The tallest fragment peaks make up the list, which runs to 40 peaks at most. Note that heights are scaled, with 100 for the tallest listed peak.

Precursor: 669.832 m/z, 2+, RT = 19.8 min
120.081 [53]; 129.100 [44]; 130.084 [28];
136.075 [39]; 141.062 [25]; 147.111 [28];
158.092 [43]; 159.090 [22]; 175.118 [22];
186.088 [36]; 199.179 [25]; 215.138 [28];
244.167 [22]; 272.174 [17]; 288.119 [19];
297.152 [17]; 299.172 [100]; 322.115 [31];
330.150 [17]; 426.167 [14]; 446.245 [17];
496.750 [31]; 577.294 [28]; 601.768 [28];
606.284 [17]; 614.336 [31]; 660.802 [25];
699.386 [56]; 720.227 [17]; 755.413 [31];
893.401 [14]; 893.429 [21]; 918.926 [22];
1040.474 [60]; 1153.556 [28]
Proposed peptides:
- NALFC[Propionamide]LDSAWK [0.60]
- NALFC[Carbamidomethyl]LESAWK [0.10]
The evidence is split between these peptides.
Observed mass: 1337.649 Da
Interpreted peaks, taking the likeliest candidate:
* 120.081 = immonium F
* 130.084 = y1-NH3
* 147.111 = y1
* 158.092 = a2
* 159.090 = immonium W
* 186.088 = b2
* 299.172 = b3
* 446.245 = b4
* 577.294 = y9^2
* 606.284 = y5
* 893.429 = y7
* 1040.474 = y8
* 1153.556 = y9

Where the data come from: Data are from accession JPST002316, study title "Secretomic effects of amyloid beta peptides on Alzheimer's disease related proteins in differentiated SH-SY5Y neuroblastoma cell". Sample: Homo sapiens. Experimental condition: strain: SH-SY5Y; material: culture medium (secretome); differentiation: retinoic acid and BDNF; dose: 100 µg/mL; medium: DMEM with 10% FBS; method: nanoLC ZenoTOF 7600 DDA. The protease here was trypsin. Fragmentation mode: HCD.